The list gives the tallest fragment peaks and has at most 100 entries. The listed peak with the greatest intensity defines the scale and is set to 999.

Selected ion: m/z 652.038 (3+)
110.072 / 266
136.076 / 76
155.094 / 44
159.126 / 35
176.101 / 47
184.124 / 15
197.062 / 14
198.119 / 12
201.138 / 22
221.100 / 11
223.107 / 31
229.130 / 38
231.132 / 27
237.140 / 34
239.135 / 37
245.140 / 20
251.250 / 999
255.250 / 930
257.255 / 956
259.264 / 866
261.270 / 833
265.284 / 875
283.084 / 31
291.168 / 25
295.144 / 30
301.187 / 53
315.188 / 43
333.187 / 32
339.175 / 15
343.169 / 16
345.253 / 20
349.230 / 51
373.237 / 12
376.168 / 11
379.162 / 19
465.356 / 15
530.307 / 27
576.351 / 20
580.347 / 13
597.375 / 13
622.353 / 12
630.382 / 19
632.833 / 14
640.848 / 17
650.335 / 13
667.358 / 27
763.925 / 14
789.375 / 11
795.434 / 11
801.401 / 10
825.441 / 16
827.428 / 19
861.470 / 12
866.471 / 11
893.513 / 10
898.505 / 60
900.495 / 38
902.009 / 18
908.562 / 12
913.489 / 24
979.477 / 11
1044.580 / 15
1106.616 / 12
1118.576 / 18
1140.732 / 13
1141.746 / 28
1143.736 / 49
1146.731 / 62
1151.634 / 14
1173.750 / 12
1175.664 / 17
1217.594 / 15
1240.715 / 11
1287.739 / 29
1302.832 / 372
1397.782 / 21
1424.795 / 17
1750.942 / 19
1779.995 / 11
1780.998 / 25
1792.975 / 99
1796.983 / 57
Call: (tmtpro)-K(tmtpro)TSYAQHQQVR 90%
Modifications: a TMTpro tag on the N-terminus and a TMTpro tag on K1
Formula: C73[13C]14H142N22[15N]4O24
Calculated monoisotopic mass: 1953.1041 Da
Intensity explained: 7%
Bond coverage: 6 of 10
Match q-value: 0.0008
Protein: Small ribosomal subunit protein eS1 (RPS3A, A0A8C2MDS0)
Protein's organism: Cricetulus griseus
Stretches of unproven order: T2-Y4, Q8-V10
Peak assignments:
110.072: imm. H
136.076: imm. Y
530.307: y4
580.347: b5^2+
650.335: y5-NH3
667.358: y5
795.434: y6
866.471: y7
908.562: b3-NH3
1217.594: y10
1287.739: b6
1424.795: b7
1779.995: b10

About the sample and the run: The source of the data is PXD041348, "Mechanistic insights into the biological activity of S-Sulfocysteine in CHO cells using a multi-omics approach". The sample under study is from Cricetulus griseus. The sample: run type: fraction series; strain: CHO-K1 GS; material: cells; extract: tryptic peptides, high pH reversed-phase fraction; fraction: fraction 4. Proteins were digested with trypsin. Data acquired on timsTOF Pro.